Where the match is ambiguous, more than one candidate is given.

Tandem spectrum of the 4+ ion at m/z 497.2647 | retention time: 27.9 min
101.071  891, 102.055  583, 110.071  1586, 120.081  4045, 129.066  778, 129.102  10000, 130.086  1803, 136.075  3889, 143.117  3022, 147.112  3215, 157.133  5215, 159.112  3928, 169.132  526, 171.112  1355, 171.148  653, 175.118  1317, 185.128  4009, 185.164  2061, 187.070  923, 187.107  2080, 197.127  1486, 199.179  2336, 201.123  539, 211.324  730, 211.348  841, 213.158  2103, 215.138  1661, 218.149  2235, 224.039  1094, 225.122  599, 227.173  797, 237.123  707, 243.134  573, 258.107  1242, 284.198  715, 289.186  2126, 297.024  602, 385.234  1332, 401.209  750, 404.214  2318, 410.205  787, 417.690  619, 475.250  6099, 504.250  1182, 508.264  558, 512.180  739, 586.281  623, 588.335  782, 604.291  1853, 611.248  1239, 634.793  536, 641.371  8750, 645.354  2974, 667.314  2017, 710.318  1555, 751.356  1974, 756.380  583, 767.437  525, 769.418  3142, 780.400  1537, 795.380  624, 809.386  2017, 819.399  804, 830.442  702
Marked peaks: 147.112 is y1 | 218.149 is y2 | 289.186 is y3 | 404.214 is y4 | 475.250 is y5 | 588.335 is y6 | 645.354 is y7 | 830.442 is y9 | 795.380 is y15 2+ | 185.128 is b2 | 284.198 is b3 | 129.102 is y1-H2O | 130.086 is y1-NH3 | 201.123 is y2-NH3 | 756.380 is y8-NH3 | 157.133 is a2 | 258.107 is internal ADA | 101.071 is imm. Q | 110.071 is imm. H | 136.075 is imm. Y
First choice: IAVIHDKDTYGQGLADAAK
Chance of being right: 99%
Calculated monoisotopic mass: 1985.0218 Da; Share of listed intensity explained: 43%; Bond coverage: 11 of 18; Observed mass: 1985.030 Da

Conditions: The proteins had been digested by trypsin. The instrument used was Q Exactive HF.